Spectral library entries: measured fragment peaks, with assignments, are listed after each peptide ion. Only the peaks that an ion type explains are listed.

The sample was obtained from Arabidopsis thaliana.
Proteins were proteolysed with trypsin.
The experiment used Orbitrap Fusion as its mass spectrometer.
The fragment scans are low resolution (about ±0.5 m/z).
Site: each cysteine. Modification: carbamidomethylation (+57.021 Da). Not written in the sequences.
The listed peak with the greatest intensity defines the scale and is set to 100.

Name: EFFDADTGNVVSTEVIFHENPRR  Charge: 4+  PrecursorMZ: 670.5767
175.00/13 <y1>
249.07/7 <a2>
277.09/6 <b2>
478.20/8 <y7^2>
584.43/18 <y9^2>
648.90/8 <y10^2>
699.40/10 <y11^2>
725.16/11 <b6>
743.05/100 <y12^2>
790.34/6 <y6-H2O>
792.43/39 <y13^2>
842.14/17 <y14^2>
899.16/8 <y15^2>
927.78/20 <y16^2 or b17-H2O^2>
977.99/9 <y17^2>
1035.54/13 <y18^2>
1150.57/13 <y9-NH3>
1151.51/8 <y9-NH3+i>
Probability: 99%

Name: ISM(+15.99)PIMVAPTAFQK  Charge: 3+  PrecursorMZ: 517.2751
129.12/5 <y1-H2O>
147.07/5 <y1>
173.06/4 <a2>
183.16/9 <b2-H2O>
257.17/7 <y2-H2O>
275.13/8 <y2>
330.16/9 <b3-H2O>
346.26/37 <y6^2>
348.14/9 <b3>
417.19/14 <a4>
422.19/17 <y3>
427.22/15 <b4-H2O>
445.24/12 <b4>
493.25/19 <y4>
530.28/8 <a5>
540.27/6 <b5-H2O>
558.27/43 <b5>
559.30/8 <b5+i>
576.25/11 <y5-H2O>
594.31/24 <y5>
595.31/8 <y5+i>
671.34/14 <b6-H2O>
673.37/10 <y6-H2O>
689.36/29 <b6>
690.47/11 <b6+i>
691.37/100 <y6>
692.35/23 <y6+i>
762.41/20 <y7>
763.32/8 <y7+i>
788.38/9 <b7>
861.47/8 <y8>
992.43/5 <y9>
Probability: 99%